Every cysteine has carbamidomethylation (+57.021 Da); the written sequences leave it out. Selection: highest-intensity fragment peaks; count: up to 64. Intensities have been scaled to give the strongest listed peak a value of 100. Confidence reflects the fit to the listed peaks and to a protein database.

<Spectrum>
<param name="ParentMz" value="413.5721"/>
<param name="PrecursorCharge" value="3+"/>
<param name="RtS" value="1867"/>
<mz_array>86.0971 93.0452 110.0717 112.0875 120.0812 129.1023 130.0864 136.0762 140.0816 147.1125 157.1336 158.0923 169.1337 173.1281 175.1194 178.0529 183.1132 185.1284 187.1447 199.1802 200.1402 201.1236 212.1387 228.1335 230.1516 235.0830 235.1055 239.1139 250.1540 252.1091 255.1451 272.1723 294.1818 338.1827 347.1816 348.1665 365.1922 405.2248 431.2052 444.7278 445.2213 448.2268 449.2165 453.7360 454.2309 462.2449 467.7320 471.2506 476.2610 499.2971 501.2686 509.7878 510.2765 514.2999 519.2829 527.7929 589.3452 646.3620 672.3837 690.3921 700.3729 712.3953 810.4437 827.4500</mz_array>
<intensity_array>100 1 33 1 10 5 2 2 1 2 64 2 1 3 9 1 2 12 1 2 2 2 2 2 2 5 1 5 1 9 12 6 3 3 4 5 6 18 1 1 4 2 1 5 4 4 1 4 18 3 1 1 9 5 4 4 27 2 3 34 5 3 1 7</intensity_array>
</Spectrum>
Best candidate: AILNHTLGFPR, probability 99%
Molecular formula: C57H91N17O14
Calculated monoisotopic mass: 1237.6931 Da
Share of listed intensity explained: 79%
Backbone bonds with an ion: 8 of 10
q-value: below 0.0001
Residues whose order the peaks leave open: A1-I2, G8-F9
Peak assignments:
m/z 86.0971: immonium L/I
m/z 157.1336: a(2)
m/z 690.3921: y(6)
m/z 110.0717: immonium H
m/z 589.3452: y(5)
m/z 405.2248: y(7)-18^2+
m/z 476.2610: y(4)
m/z 185.1284: b(2)
m/z 255.1451: y(2)-17
m/z 120.0812: immonium F
m/z 175.1194: y(1)
m/z 252.1091: int NH
m/z 827.4500: y(7)
m/z 272.1723: y(2)
m/z 365.1922: int LNH
m/z 239.1139: int HT
m/z 519.2829: y(9)-17^2+
m/z 462.2449: y(8)-18^2+
m/z 471.2506: y(8)^2+
m/z 527.7929: y(9)^2+
m/z 672.3837: y(6)-18
m/z 158.0923: y(1)-17
m/z 228.1335: int LN
m/z 200.1402: int LN-28
m/z 112.0875: immonium R-17

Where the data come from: The protein sample was treated with trypsin for digestion. Instrument: Q Exactive HF, HCD.